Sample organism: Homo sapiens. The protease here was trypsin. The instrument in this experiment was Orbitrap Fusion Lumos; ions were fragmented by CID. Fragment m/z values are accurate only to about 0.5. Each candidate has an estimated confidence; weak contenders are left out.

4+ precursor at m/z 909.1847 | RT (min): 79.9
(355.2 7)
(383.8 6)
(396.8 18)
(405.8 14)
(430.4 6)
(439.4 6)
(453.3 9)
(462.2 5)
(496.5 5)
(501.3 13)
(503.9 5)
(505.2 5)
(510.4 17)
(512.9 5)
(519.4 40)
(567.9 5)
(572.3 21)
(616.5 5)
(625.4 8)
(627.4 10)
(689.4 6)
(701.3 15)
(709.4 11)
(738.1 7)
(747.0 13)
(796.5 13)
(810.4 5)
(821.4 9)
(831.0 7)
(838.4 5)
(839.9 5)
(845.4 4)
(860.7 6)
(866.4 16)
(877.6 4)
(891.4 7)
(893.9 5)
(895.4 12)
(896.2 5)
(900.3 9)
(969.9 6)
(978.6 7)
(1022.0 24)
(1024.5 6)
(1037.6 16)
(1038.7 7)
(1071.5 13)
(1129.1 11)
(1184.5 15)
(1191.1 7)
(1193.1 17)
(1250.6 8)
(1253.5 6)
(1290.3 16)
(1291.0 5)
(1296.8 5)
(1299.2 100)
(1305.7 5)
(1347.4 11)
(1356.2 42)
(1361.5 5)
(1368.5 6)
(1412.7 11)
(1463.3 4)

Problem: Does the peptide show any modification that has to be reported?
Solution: Yes, a TMT 6/10/11-plex tag on the N-terminus.

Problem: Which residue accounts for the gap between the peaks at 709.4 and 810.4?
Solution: The spacing comes out at 101.0. That corresponds to threonine (T), residue mass 101.0.

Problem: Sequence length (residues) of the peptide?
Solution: Its length is 31 residues.

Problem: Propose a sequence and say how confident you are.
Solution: (tmt)-SLAAHTLNPDQDVSQWTTADNDEGHGNNQLR, high

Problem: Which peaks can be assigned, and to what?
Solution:
mz,ion
701.3,y6+
838.4,y7+ +H
895.4,y8+ +G
1024.5,y9+ +E
512.9,y9++
1253.5,y11+ +ND
627.4,y11++
1368.5,y12+ +D
1022.0,y18++
1071.5,y19++ +V
1129.1,y20++ +D
1193.1,y21++ +Q
1250.6,y22++ +D
1299.2,y23++ +P
866.4,y23+++
1356.2,y24++ +N
1412.7,y25++ +L
1463.3,y26++ +T
430.4,b2+ +(tmt)-SL
501.3,b3+ +A
572.3,b4+ +A
709.4,b5+ +H
355.2,b5++
810.4,b6+ +T
405.8,b6++
462.2,b7++ +L
1037.6,b8+ +N
519.4,b8++
567.9,b9++ +P
625.4,b10++ +D
689.4,b11++ +Q
747.0,b12++ +D
796.5,b13++ +V
839.9,b14++ +S
1191.1,b20++
1305.7,b22++ +ND
821.4,y15++ or y7-NH3+
1184.5,y21-NH3++ or y21-H2O++
896.2,y8+ iso1
1038.7,b8+ iso1

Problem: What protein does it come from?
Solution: Serine/threonine-protein kinase SMG1 (SMG1, Q96Q15), residues 949 to 979.